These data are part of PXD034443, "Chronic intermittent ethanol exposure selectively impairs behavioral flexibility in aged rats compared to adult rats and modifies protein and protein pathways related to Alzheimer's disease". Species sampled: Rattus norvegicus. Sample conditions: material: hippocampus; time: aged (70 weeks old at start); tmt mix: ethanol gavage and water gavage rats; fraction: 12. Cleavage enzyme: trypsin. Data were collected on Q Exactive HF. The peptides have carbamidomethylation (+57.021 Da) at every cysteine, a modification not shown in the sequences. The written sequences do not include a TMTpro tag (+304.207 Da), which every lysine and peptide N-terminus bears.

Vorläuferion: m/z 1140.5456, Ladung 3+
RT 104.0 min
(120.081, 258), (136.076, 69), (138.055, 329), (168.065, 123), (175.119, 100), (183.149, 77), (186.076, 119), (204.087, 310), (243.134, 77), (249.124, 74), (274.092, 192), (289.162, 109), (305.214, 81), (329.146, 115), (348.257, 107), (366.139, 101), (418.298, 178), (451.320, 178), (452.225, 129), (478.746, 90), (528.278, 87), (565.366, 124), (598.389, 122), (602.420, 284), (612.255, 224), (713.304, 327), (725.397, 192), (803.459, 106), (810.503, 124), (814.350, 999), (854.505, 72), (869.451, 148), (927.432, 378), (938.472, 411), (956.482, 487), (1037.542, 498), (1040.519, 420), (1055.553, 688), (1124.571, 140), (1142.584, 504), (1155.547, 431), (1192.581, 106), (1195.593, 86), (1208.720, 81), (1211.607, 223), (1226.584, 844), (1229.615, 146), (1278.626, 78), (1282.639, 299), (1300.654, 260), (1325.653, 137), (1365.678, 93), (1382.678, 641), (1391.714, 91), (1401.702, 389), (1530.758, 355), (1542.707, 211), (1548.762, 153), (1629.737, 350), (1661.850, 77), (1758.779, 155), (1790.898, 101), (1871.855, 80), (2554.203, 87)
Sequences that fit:
* LFCSGSVSSATFLESCGVADLITTCYGGR, 99%
Chemical formula: C140[13C]7H232N36[15N]2O49S3 | Error: -0.5 ppm | Bond coverage: 26 of 28 | From protein: Glycerol-3-phosphate dehydrogenase [NAD(+)], cytoplasmic (Gpd1, O35077) | Protein positions: 241-269 | Species: Rattus norvegicus | Neutral mass: 3418.615 Da | Order taken from the database: S4-G5
Peak labels: 120.081 is imm F; 136.076 is imm Y; 175.119 is y1; 243.134 is int LE; 249.124 is int TF; 289.162 is y3; 305.214 is tag ion; 418.298 is b1; 452.225 is y4; 565.366 is b2; 612.255 is y5; 713.304 is y6; 725.397 is b3; 814.350 is y7; 869.451 is b5; 927.432 is y8; 938.472 is b6-H2O; 956.482 is b6; 1037.542 is b7-H2O; 1040.519 is y9; 1055.553 is b7; 1124.571 is b8-H2O; 1142.584 is b8; 1155.547 is y10; 1211.607 is b9-H2O; 1226.584 is y11; 1229.615 is b9; 1282.639 is b10-H2O; 1300.654 is b10; 1325.653 is y12; 1382.678 is y13; 1401.702 is b11; 1530.758 is b12-H2O; 1542.707 is y14; 1548.762 is b12; 1629.737 is y15; 1661.850 is b13; 1758.779 is y16; 1790.898 is b14; 1871.855 is y17